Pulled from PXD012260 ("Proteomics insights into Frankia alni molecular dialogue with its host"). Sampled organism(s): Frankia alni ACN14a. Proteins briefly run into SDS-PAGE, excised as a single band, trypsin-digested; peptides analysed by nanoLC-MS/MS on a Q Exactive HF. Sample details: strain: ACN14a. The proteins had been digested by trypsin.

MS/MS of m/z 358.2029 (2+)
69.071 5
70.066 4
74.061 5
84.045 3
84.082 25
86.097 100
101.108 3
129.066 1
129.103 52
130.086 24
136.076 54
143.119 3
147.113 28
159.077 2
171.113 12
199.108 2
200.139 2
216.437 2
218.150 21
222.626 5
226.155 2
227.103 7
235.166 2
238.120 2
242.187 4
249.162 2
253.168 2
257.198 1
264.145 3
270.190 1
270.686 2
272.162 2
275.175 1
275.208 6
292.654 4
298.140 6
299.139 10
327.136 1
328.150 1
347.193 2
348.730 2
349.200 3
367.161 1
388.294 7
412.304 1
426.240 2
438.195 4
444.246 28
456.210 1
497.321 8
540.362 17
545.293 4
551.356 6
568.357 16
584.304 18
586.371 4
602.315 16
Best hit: IGTPEAK
Match probability: 99%
Could also be: nothing close
Monoisotopic mass: 714.3912 Da
Error: +0.1 ppm
Intensity explained: 70%
Bond coverage: 6 of 6
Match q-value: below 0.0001
Species: Frankia alni
Measured neutral mass: 714.391 Da
Order taken from the database: none
Fragment matches: 147.113 [y(1)], 218.150 [y(2)], 347.193 [y(3)], 444.246 [y(4)], 222.626 [y(4)(2+)], 545.293 [y(5)], 602.315 [y(6)], 171.113 [b(2)], 272.162 [b(3)], 129.103 [y(1)-H2O], 130.086 [y(1)-NH3], 200.139 [y(2)-H2O], 426.240 [y(4)-H2O], 264.145 [y(5)-H2O(2+)], 584.304 [y(6)-H2O], 292.654 [y(6)-H2O(2+)], 143.119 [a(2)], 349.200 [precursor-H2O(2+)], 159.077 [internal GT], 199.108 [internal TP], 227.103 [internal PE], 298.140 [internal PEA], 328.150 [internal TPE], 70.066 [imm. P], 74.061 [imm. T], 84.045 [imm. E-H2O], 84.082 [imm. K-NH3], 86.097 [imm. L/I], 101.108 [imm. K]